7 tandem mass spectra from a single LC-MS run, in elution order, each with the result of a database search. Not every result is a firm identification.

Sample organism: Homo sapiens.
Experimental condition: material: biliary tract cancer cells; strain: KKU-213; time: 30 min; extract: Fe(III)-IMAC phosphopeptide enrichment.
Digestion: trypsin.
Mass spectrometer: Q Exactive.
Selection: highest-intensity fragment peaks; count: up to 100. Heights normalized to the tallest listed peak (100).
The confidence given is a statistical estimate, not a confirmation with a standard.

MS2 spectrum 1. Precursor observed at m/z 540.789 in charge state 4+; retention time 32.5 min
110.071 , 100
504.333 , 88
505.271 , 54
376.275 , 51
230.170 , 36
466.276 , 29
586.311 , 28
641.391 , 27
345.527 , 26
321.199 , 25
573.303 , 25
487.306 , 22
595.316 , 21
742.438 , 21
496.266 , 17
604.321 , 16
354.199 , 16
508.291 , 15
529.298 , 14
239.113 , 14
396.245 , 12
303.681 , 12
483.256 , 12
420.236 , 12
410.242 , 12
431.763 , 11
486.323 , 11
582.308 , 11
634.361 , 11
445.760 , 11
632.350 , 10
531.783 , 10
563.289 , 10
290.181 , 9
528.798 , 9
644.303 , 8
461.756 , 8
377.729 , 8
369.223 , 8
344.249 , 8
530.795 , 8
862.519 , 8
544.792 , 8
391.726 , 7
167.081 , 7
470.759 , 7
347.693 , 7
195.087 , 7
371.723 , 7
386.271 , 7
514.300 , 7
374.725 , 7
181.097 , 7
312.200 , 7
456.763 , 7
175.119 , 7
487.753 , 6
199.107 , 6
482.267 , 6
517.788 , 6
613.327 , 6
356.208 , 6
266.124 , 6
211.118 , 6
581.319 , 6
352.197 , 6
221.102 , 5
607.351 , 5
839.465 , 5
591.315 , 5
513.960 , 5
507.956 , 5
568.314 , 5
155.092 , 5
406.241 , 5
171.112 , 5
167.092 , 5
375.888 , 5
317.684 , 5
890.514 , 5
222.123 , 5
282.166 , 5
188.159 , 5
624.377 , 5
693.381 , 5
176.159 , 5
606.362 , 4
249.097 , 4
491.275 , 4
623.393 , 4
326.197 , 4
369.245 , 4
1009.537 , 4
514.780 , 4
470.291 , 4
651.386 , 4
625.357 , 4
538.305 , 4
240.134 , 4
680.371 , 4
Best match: [+229.1629]-RTHSAGTS[+79.9663]PTITHQK[+229.1629]
Conf.: 0.90
Next best: [+229.1629]-RTHSAGT[+79.9663]SPTITHQK[+229.1629] (0.10)
Explained intensity: 51%; Backbone bonds with an ion: 10 of 14
Ions assigned for the first candidate:
- immonium H, 110.071
- y2, 504.333
- b8-98(2+), 505.271
- y1, 376.275
- cleaved tag, 230.170
- y3, 641.391
- y3(2+), 321.199
- y2-17, 487.306
- y4, 742.438
- b10-98(2+), 604.321
- internal TH, 239.113
- b6(2+), 420.236
- y2-18, 486.323
- b10-18(2+), 644.303
- b7-18(2+), 461.756
- b5(2+), 391.726
- b7(2+), 470.759
- b4-17(2+), 347.693
- y4(2+), 371.723
- b1, 386.271
- internal PT-18, 181.097
- internal PT, 199.107
- b4(2+), 356.208
- internal HQ, 266.124
- internal TH-28, 211.118
- internal ITH, 352.197
- internal TH-18, 221.102
- b3-17, 607.351
- b6, 839.465
- internal PT-28, 171.112
- b3, 624.377
- b3-18, 606.362
- b8-98, 1009.537
- b2-17, 470.291

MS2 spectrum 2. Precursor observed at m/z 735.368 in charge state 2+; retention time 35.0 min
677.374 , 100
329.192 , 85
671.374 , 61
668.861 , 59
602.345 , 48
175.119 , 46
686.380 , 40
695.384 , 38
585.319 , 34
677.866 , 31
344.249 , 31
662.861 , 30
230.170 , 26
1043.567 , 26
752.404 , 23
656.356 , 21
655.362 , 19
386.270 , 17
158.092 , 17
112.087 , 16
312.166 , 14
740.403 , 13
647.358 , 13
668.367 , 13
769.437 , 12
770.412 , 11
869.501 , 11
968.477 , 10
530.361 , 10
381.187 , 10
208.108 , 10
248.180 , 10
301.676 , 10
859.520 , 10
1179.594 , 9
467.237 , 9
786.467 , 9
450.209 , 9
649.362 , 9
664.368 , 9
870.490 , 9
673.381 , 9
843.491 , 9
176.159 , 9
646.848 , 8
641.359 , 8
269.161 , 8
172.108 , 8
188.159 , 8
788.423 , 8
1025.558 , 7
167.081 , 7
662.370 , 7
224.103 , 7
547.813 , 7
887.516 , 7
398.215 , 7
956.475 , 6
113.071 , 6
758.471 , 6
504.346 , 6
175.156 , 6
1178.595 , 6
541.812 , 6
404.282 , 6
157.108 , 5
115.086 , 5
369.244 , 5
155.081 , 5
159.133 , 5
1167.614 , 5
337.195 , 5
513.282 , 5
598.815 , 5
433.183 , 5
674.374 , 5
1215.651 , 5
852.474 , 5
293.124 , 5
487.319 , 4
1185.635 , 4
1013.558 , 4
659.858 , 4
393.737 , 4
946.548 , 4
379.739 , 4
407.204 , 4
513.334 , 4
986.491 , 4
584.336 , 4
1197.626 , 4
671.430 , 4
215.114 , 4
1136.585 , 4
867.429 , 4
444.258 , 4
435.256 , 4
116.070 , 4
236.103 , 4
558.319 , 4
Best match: [+229.1629]-RTDALTSS[+79.9663]PGR
Conf.: 0.95
Explained intensity: 39%; Backbone bonds with an ion: 8 of 10
Ions assigned:
- y3, 329.192
- b3, 602.345
- y1, 175.119
- p-98(2+), 686.380
- b3-17, 585.319
- cleaved tag, 230.170
- b8-98, 1043.567
- b4-17, 656.356
- b1, 386.270
- y1-17, 158.092
- immonium R-17, 112.087
- y3-17, 312.166
- b5-17, 769.437
- y8-98, 770.412
- b6-18, 869.501
- a6, 859.520
- b5, 786.467
- b6-17, 870.490
- b4, 673.381
- b6, 887.516
- y4-98, 398.215
- a5, 758.471
- y1-18, 157.108
- b2, 487.319
- b5(2+), 393.737
- y10-98, 986.491
- b3-18, 584.336
- y2-17, 215.114
- b6(2+), 444.258
- b6-18(2+), 435.256

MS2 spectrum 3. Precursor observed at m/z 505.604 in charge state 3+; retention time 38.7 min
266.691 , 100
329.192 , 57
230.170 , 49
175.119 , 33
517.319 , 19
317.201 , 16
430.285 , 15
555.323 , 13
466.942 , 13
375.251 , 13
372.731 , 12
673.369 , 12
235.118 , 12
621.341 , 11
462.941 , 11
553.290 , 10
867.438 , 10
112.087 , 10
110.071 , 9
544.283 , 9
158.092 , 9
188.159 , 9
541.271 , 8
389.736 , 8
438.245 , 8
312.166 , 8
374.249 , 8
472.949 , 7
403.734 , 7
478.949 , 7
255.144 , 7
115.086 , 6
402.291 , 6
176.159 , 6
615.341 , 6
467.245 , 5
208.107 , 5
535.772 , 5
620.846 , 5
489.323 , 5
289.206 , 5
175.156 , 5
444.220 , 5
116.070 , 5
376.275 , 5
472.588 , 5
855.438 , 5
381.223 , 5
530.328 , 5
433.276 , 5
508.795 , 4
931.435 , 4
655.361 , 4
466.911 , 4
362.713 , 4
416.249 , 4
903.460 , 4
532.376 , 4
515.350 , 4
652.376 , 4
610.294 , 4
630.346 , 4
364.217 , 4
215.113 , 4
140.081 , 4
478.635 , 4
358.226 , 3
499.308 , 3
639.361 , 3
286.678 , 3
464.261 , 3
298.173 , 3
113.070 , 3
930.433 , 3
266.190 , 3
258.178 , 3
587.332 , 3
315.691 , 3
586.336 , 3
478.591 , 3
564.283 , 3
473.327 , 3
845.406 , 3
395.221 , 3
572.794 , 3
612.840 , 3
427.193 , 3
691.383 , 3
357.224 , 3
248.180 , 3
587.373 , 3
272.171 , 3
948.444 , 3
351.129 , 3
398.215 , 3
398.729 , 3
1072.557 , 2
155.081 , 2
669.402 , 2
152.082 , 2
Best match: [+229.1629]-SLSS[+79.9663]SPDK[+229.1629]R
Conf.: 0.60
Next best: [+229.1629]-SLSSS[+79.9663]PDK[+229.1629]R (0.35)
Ions assigned for the first candidate:
- y2(2+), 266.691
- cleaved tag, 230.170
- y1, 175.119
- b3, 517.319
- b1, 317.201
- b2, 430.285
- y4(2+), 372.731
- b5-98, 673.369
- immonium R-17, 112.087
- y1-17, 158.092
- p-98(3+), 472.949
- a2, 402.291
- a3, 489.323
- a1, 289.206
- y5(2+), 416.249
- y2, 532.376
- y2-17, 515.350
- y4-17(2+), 364.217
- b3-18, 499.308
- y2-17(2+), 258.178
- y3-17(2+), 315.691
- b4-98, 586.336

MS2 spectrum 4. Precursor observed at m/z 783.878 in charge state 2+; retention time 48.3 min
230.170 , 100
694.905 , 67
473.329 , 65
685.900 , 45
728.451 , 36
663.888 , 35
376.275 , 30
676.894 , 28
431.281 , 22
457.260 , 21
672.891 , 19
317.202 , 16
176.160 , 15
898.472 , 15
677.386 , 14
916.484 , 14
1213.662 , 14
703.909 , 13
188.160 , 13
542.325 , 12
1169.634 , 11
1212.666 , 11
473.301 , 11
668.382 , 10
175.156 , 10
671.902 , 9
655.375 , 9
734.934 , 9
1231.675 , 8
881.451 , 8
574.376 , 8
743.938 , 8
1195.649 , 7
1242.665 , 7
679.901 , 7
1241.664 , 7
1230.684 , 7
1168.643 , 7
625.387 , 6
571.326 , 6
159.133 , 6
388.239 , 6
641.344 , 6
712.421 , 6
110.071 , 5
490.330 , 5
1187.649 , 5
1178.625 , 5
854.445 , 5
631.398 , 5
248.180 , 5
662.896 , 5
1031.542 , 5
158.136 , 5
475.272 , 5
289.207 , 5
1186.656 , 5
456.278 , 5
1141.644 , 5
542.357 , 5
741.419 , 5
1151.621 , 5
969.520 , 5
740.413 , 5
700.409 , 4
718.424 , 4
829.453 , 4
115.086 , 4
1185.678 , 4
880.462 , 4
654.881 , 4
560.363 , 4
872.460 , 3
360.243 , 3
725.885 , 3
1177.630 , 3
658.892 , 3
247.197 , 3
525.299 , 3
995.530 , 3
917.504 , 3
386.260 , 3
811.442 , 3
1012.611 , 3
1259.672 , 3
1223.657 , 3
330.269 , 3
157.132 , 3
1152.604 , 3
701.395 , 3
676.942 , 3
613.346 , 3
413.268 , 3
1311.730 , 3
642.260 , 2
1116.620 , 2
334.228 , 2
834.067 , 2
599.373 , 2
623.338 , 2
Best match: [+229.1629]-SRS[+79.9663]WTS[+79.9663]PK[+229.1629]
Conf.: 0.55
Next best: [+229.1629]-SRSWT[+79.9663]S[+79.9663]PK[+229.1629] (0.40)
Ions assigned for the first candidate:
- cleaved tag, 230.170
- y2, 473.329
- y1, 376.275
- b1, 317.202
- b3-98, 542.325
- b2, 473.301
- a1, 289.207
- b2-17, 456.278
- y3-98, 542.357
- b5-98, 829.453

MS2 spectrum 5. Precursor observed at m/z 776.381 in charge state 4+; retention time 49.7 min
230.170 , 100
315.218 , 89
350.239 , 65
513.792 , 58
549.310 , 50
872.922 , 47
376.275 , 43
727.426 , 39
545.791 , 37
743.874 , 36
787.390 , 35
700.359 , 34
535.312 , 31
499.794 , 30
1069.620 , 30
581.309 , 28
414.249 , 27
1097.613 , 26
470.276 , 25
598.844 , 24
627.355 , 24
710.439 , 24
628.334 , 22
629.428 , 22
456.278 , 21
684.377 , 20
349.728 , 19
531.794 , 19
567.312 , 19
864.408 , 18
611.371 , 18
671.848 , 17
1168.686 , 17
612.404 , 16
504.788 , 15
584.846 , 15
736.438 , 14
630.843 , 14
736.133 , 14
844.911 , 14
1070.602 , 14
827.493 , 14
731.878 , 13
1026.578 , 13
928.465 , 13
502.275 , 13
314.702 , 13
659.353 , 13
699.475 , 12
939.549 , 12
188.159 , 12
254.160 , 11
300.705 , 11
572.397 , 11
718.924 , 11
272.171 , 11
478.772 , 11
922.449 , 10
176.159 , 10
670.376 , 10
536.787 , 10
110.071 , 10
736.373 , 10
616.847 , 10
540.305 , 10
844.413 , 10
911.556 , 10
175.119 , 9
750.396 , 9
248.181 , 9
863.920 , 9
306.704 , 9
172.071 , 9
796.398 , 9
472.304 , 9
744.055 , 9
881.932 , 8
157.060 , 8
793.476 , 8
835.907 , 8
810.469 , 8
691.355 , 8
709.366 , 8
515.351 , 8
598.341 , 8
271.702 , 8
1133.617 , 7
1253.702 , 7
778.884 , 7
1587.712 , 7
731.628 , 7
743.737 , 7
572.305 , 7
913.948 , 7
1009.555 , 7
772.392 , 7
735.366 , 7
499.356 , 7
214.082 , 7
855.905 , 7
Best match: [+229.1629]-LREVM[+15.9949]ESAVGNSSGSGQNEES[+79.9663]PRK[+229.1629]
Conf.: 0.99
Explained intensity: 46%; Backbone bonds with an ion: 9 of 23
Ions assigned:
- cleaved tag, 230.170
- y3(2+), 315.218
- y15-98(2+), 872.922
- y1, 376.275
- b7(2+), 545.791
- y12-98(2+), 743.874
- y13-98(2+), 787.390
- y11-98(2+), 700.359
- b8(2+), 581.309
- y5-98(2+), 414.249
- b8-64, 1097.613
- b4-17, 710.439
- y9-98(2+), 628.334
- y3, 629.428
- y4-98(2+), 349.728
- b3-17, 611.371
- y10-98(2+), 671.848
- y3-17, 612.404
- b9(2+), 630.843
- y14-98(2+) isotope, 844.911
- y5-98, 827.493
- b7-64, 1026.578
- b6(2+), 502.275
- b3(2+), 314.702
- b10(2+), 659.353
- b6-64, 939.549
- y6-98(2+), 478.772
- y16-98(2+), 922.449
- b7-18(2+), 536.787
- y14-98(2+), 844.413
- y3-17(2+), 306.704
- y2-17, 515.351
- b10-64, 1253.702
- b8-18(2+), 572.305
- b2, 499.356

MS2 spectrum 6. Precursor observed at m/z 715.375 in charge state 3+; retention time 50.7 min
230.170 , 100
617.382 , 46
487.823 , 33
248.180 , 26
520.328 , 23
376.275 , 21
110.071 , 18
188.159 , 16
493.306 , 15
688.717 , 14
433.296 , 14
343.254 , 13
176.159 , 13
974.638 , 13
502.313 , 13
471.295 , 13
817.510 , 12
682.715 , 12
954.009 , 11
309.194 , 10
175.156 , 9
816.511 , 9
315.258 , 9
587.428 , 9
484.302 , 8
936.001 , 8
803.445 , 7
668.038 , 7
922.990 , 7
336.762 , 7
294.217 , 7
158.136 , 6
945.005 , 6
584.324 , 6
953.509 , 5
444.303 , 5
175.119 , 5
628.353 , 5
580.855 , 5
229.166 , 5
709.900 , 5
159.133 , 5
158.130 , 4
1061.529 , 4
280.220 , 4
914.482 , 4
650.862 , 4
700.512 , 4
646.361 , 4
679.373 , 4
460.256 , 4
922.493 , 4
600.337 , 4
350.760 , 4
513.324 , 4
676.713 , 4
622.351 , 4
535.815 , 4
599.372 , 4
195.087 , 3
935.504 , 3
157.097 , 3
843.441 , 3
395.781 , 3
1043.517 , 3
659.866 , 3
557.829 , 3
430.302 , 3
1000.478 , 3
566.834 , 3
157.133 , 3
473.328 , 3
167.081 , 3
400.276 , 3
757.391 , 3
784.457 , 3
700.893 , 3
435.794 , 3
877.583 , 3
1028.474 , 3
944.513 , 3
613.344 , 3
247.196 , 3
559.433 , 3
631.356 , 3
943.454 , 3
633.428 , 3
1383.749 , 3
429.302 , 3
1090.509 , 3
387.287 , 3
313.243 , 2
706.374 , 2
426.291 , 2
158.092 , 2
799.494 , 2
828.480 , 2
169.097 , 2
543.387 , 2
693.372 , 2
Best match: [+229.1629]-K[+229.1629]LTS[+79.9663]DEEGEPSGK[+229.1629]
Conf.: 0.70
Next best: [+229.1629]-K[+229.1629]LT[+79.9663]SDEEGEPSGK[+229.1629] (0.30)
Ions assigned for the first candidate:
- cleaved tag, 230.170
- y4, 617.382
- y3, 520.328
- y1, 376.275
- b5-98(2+), 493.306
- y2, 433.296
- y3-18, 502.313
- p-98(3+), 682.715
- y4(2+), 309.194
- b1, 587.428
- y6, 803.445
- b1(2+), 294.217
- y8, 1061.529
- y7-18, 914.482
- b8-98(2+), 650.862
- b2, 700.512
- b2(2+), 350.760
- b7-98(2+), 622.351
- y4-18, 599.372
- y8-18, 1043.517
- b6-98(2+), 557.829
- b4-98(2+), 435.794
- a1, 559.433

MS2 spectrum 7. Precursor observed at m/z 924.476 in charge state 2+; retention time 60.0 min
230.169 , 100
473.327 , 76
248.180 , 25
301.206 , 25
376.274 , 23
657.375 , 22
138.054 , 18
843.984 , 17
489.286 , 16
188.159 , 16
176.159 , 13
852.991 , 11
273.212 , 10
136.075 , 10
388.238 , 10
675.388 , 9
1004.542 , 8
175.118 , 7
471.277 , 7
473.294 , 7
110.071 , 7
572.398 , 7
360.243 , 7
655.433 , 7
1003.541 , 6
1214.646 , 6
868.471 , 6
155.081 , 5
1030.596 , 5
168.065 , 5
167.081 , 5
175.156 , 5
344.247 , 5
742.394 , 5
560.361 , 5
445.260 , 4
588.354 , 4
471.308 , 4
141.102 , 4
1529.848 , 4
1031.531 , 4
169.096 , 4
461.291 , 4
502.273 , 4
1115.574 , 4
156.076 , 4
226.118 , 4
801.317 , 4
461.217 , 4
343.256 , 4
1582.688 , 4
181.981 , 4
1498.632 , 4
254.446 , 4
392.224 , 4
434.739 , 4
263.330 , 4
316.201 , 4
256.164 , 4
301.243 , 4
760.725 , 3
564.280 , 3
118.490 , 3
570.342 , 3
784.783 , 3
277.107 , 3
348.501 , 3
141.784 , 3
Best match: [+229.1629]-ASTVS[+79.9663]PGGYM[+15.9949]VPK[+229.1629]
Conf.: 0.99
Explained intensity: 54%; Backbone bonds with an ion: 7 of 12
Ions assigned:
- cleaved tag, 230.169
- y2, 473.327
- b1, 301.206
- y1, 376.274
- b5-98, 657.375
- b3, 489.286
- a1, 273.212
- immonium Y, 136.075
- b2, 388.238
- b3-18, 471.277
- y3, 572.398
- a2, 360.243
- y4-64, 655.433
- b8-98, 868.471
- a4, 560.361
- b4, 588.354
- b9-98, 1031.531
- a3, 461.291
- b4-18, 570.342